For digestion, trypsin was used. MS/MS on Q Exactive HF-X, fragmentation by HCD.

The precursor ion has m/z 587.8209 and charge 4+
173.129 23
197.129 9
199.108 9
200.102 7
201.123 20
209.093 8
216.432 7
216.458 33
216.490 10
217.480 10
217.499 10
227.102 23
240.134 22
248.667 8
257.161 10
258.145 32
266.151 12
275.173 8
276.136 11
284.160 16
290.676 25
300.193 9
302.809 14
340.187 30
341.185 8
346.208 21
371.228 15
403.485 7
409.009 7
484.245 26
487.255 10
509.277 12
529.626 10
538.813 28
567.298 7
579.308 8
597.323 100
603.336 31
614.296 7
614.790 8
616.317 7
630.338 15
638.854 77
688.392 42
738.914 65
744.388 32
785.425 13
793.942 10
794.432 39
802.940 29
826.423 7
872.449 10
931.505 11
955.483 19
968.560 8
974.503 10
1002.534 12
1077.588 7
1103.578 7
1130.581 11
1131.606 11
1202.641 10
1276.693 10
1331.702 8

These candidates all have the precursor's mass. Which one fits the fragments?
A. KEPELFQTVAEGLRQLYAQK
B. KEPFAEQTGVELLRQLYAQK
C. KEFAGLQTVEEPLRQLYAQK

A fits best. Matched b and y ions by option: 16 for A, 4 for B and 5 for C.

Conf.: 0.99
Assigned peaks:
  597.32 b5
  638.85 y11^2
  738.91 y13^2
  688.39 y12^2
  794.43 y14-17^2
  258.15 b2
  744.39 b6
  603.34 y10^2
  340.19 internal PEL
  802.94 y14^2
  538.81 y9^2
  484.25 b4
  173.13 internal TV-28
  227.10 internal EP
  240.13 b2-18
  346.21 y3
  201.12 internal TV
  955.48 b8-18
  630.34 y11-17^2
  509.28 y4
  276.14 internal FQ
  793.94 y14-18^2
  872.45 b7
  1276.69 y11
  487.26 b8^2
  257.16 y2-18
  199.11 internal EP-28
  275.17 y2
  579.31 b5-18
  209.09 internal EP-18
  200.10 internal AQ